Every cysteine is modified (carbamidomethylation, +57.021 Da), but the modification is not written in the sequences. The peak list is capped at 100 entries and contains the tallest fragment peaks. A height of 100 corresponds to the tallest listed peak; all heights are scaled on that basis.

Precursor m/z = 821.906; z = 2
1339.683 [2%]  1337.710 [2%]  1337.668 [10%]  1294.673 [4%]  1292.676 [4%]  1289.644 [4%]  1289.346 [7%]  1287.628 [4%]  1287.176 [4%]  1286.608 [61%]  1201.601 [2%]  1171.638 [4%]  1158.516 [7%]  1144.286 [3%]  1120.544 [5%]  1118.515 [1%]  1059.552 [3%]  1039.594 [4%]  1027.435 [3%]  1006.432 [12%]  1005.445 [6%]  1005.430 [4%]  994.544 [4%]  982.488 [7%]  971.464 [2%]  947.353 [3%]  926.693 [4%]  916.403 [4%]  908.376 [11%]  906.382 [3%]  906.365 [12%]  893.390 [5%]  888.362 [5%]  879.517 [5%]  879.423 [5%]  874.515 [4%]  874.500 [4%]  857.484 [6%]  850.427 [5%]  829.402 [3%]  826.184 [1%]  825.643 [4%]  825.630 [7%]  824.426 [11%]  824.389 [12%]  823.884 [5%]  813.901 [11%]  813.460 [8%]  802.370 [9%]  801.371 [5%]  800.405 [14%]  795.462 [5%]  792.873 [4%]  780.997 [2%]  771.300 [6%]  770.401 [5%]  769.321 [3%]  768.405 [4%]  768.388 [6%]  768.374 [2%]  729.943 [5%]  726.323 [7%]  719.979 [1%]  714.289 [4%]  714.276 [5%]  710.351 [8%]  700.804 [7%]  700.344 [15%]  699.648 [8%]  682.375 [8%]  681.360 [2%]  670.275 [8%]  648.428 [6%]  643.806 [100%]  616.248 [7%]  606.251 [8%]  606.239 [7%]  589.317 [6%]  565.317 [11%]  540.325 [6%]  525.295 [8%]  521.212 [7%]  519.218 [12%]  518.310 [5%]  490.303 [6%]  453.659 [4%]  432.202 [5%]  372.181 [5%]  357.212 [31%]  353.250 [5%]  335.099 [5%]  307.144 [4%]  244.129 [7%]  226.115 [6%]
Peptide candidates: {"[Carbamyl]-SIIPAIVHYSPDCK": 0.85, "other": 0.15}
Theoretical neutral mass: 1641.8185 Da
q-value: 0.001
Neutral mass: 1641.797 Da
Residues whose order the peaks leave open: S1-I2, P4-A5, P11-D12, C13-K14
Fragment assignments:
226.115	b2-H2O
244.129	b2
307.144	y2
357.212	b3
519.218	y4
525.295	b5
606.251	y5
643.806	y11^2+
700.344	y12^2+
769.321	y6
874.515	b8
888.362	y7-H2O
906.382	y7
1005.445	y8
1118.515	y9
1286.608	y11

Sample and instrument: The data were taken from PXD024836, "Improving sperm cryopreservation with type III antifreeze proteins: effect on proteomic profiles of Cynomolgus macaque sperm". Sample conditions: organism: Macaca fascicularis; material: sperm. The enzyme used for digestion was trypsin. Instrument | timsTOF Pro.